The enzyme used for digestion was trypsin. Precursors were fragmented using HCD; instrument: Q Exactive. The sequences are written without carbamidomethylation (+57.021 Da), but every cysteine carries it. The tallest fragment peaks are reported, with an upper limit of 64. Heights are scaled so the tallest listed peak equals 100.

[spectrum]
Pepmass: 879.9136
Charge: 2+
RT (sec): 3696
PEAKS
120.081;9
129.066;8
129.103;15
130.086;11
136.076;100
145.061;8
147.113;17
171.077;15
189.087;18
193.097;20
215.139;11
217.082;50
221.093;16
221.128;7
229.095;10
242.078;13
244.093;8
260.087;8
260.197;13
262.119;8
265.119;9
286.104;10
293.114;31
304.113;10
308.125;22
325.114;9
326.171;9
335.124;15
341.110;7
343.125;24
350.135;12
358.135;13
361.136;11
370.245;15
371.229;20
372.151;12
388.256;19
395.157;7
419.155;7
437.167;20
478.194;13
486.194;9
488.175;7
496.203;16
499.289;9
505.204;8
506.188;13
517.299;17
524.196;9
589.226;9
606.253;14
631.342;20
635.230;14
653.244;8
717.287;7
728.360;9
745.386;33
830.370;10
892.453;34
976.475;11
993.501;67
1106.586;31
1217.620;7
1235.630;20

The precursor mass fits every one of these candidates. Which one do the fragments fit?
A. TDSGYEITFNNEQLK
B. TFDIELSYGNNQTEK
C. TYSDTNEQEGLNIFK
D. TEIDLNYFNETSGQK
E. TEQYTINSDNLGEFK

(A)
Count the b and y ions that match: 16 for A, 1 for B, 2 for C, 1 for D and 1 for E.

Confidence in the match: 99%
Peaks accounted for: imm Y = 136.076 | y8 = 993.501 | b2 = 217.082 | y7 = 892.453 | y6 = 745.386 | y9 = 1106.586 | int YE = 293.114 | b4-H2O = 343.125 | int SGY = 308.125 | y3-NH3 = 371.229 | int GY-CO = 193.097 | int SGYE = 437.167 | y10 = 1235.630 | y5 = 631.342 | y3 = 388.256 | a2 = 189.087 | y4 = 517.299 | y1 = 147.113 | a5 = 496.203 | int GY = 221.093 | y3-H2O = 370.245 | y1-H2O = 129.103 | b6-H2O = 635.230 | y2 = 260.197 | int NNE = 358.135 | int DSG-H2O = 242.078 | b5-H2O = 506.188 | int GYE = 350.135 | int NEQ = 372.151 | y1-NH3 = 130.086 | y8-NH3 = 976.475 | b4 = 361.136 | int IT = 215.139 | int NN = 229.095 | b3-H2O = 286.104 | b3 = 304.113 | int NNEQ = 486.194 | y4-H2O = 499.289 | imm F = 120.081 | y12^2 = 728.360 | b5 = 524.196 | int YE-CO = 265.119 | int SG = 145.061 | int FNNE = 505.204 | b6 = 653.244 | int DSG = 260.087 | int FN = 262.119 | int NE = 244.093 | y10-H2O = 1217.620